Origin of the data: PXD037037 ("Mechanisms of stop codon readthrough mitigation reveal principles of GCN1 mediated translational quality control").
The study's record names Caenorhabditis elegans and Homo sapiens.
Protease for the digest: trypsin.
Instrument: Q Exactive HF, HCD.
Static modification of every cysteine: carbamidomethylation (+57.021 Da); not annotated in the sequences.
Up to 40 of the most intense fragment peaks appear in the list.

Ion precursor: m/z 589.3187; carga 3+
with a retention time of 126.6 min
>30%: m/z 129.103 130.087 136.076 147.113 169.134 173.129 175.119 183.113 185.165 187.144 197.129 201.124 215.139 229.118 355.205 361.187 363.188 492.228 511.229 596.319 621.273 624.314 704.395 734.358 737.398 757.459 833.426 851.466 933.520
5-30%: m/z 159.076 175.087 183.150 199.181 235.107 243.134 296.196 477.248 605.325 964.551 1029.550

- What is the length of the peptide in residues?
  It contains 15 residues.

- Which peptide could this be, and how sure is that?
  LPEHFIPVVIEESEK
Certainty: very high, 99%
Close rivals: none

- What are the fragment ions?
  624.31	b5
734.36	y6
833.43	y7
737.40	b6
621.27	y5
147.11	y1
129.10	y1-H2O
363.19	y3
511.23	internal PEHF
492.23	y4
596.32	a5
130.09	y1-NH3
933.52	b8
183.15	a2
296.20	internal PVV
477.25	b4
1029.55	y9
Probable second peptide in the scan: TLLFVVETTR/2 at m/z 589.84, with y1 175.12, b2 215.14, y5 605.33, y6 704.40, y7 851.47, y8 964.55